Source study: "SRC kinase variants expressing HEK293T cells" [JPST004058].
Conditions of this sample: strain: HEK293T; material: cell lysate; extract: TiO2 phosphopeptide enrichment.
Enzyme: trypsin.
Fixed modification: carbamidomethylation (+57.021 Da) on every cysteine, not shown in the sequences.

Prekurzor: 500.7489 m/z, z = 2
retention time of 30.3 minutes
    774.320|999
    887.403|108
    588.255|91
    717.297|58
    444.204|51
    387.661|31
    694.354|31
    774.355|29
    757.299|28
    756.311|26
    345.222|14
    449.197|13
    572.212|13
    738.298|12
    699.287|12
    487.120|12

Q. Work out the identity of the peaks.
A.
- 345.222: y3
- 588.255: y4
- 717.297: y5
- 774.320: y6
- 387.661: y6(2+)
- 887.403: y7
- 444.204: y7(2+)
- 699.287: y5-18
- 756.311: y6-18
- 757.299: y6-17
- 487.120: int. GEY(ph)G

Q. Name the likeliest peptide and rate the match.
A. LIGEY(ph)GLR (almost certain, 99%)

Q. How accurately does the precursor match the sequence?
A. Computed m/z 500.7468, giving +4.2 ppm error.

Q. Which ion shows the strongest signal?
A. Peak m/z 774.320 -> y6: the last 6 residues (GEYGLR), charge 1+.

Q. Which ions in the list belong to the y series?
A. y3, y4, y5, y6 and y7.

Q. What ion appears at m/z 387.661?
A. The peak at m/z 387.661 is the ion y6(2+), which here means the last 6 residues (GEYGLR), charge 2+.